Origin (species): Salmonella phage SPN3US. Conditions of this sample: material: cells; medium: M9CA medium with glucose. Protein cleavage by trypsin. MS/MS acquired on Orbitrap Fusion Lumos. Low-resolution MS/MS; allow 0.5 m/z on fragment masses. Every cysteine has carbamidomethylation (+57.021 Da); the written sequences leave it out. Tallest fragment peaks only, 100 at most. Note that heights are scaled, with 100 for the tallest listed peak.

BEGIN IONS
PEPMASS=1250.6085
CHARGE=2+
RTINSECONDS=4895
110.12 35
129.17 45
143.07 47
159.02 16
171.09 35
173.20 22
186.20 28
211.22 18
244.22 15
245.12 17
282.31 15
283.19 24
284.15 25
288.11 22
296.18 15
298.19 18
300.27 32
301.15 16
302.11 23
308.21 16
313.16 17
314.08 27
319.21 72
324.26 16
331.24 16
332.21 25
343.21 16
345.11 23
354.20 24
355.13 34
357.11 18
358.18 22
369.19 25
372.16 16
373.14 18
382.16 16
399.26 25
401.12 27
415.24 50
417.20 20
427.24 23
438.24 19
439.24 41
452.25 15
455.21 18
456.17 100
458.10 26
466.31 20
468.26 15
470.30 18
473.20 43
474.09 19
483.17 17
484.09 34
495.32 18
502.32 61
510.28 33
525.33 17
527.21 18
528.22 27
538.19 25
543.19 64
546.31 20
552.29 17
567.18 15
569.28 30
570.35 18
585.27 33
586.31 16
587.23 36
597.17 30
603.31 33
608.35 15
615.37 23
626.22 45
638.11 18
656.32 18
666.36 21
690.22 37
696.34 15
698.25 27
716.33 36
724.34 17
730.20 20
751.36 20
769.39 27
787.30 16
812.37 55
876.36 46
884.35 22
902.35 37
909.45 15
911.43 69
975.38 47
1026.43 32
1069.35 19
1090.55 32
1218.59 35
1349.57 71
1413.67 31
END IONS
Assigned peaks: 319.21: y3 +GDK, 456.17: y4 +H, 543.19: y5 +S, 690.22: y6 +M[+15.9949], 876.36: y7 +W, 975.38: y8 +V, 1090.55: y9 +D, 1413.67: y12 +PLL, 171.09: b2 +GI, 300.27: b3 +E, 415.24: b4 +D, 502.32: b5 +S, 615.37: b6 +L, 716.33: b7 +T, 787.30: b8 +A, 902.35: b9 +D, 129.17: y1-H2O, 245.12: y2-NH3, 302.11: y3-NH3, 484.09: b5-H2O, 769.39: b8-H2O, 884.35: b9-H2O, 143.07: a2, 110.12: Imm-H, 159.02: Imm-W
Best match: GIEDSLTADGKPLLDVWM[+15.9949]SHGDK (99%)
Chemical formula: C108H170N28O38S; Theoretical neutral mass: 2499.1952 Da; Mass error: +2.9 ppm; Backbone bonds with an ion: 16 of 22; Order not shown by the fragments: G1-I2, G10-K11, P12-L14, G21-K23